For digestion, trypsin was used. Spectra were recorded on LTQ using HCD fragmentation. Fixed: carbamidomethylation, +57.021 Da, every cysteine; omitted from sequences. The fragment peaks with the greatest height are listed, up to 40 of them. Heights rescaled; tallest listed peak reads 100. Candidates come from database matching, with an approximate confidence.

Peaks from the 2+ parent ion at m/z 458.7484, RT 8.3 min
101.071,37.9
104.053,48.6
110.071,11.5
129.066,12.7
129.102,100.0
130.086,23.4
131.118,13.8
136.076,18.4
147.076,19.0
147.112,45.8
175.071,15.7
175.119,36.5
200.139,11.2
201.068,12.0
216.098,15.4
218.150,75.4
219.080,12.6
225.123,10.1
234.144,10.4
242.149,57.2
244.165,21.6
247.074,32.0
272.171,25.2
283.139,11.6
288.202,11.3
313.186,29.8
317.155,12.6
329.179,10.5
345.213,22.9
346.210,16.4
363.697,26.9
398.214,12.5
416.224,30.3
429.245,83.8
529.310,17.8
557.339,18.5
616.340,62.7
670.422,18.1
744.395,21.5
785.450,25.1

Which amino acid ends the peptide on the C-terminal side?
Lysine [K].

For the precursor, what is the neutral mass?
915.482 Da, calculated as (m/z − 1.00728) × 2.

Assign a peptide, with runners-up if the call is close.
MDLKPGQK
Reliability: 99%

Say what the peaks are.
Imm-Q = 101.071, Imm-M = 104.053, y1-H2O+ = 129.102, y1-NH3+ = 130.086, y1+ = 147.112, a2+ = 219.080, b2+ = 247.074, internal PGQ = 283.139, y4+ = 429.245, y5+ = 557.339, y6+ = 670.422, y7+ = 785.450